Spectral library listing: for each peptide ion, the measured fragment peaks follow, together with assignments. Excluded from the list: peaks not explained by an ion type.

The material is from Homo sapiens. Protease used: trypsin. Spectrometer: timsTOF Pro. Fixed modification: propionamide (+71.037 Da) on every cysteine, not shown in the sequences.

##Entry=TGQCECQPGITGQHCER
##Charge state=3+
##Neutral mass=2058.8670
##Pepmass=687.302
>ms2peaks
> 584.7835,999 "y10^2"
> 800.3502,744 "y6"
> 901.3915,586 "y7"
> 1168.5497,445 "y10"
> 640.3027,389 "y11-NH3^2"
> 615.2690,318 "y4"
> 736.3397,262 "y12^2 iso1"
> 887.3768,221 "y14^2"
> 735.8367,201 "y12^2"
> 451.2017,200 "y7^2"
> 478.2096,158 "y3"
> 892.3271,157 "b7"
> 303.1136,152 "internal-QC"
> 287.1401,146 "b3"
> 606.2025,133 "internal-QCEC"
> 764.2689,125 "b6"
> 590.2263,120 "b5"
> 648.8153,108 "y11^2"
> 634.6077,101 "y15^3"
> 478.1433,100 "internal-CEC"
> 1071.5004,98 "y9"
> 304.0980,91 "internal-CE"
> 681.2964,84 "precursor-H2O^3"
> 400.6783,82 "y6^2"
> 639.8049,81 "y11-H2O^2"
> 743.3284,80 "y5"
> 1014.4813,61 "y8"
> 363.6562,57 "y5-NH3^2"
> 1150.5465,49 "y10-H2O"
> 878.8632,47 "b15^2"
> 554.2958,44 "internal-PGITGQ"
> 875.3107,41 "b7-NH3"
> 507.7410,40 "y8^2"
> 369.2147,38 "internal-PGIT"
> 443.1735,36 "b4-H2O"
> 874.3208,35 "b7-H2O"
END
Match confidence: very high